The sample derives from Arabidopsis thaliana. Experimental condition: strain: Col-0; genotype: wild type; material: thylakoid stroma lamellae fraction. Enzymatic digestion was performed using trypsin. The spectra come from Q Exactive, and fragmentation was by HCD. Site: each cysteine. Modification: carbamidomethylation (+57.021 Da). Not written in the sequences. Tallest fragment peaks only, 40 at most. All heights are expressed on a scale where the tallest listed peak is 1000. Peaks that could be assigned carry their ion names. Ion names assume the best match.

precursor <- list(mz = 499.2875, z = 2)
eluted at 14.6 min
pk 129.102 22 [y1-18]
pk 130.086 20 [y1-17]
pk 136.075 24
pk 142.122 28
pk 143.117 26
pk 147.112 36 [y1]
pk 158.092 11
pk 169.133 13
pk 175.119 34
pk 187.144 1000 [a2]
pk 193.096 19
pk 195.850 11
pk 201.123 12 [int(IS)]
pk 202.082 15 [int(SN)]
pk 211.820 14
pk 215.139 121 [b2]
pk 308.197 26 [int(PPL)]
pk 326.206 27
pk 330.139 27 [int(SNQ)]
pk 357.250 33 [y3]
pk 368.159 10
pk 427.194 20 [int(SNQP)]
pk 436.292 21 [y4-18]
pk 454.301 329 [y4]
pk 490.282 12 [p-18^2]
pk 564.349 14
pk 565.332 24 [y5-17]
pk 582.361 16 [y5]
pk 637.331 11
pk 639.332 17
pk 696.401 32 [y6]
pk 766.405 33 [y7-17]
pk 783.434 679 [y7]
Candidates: {"TISNQPPLK": "confident"}
Modifications: none
Molecular formula: C44H76N12O14
Calculated mass: 996.5604 Da
Share of listed intensity explained: 91%
Bond coverage: 6 of 8
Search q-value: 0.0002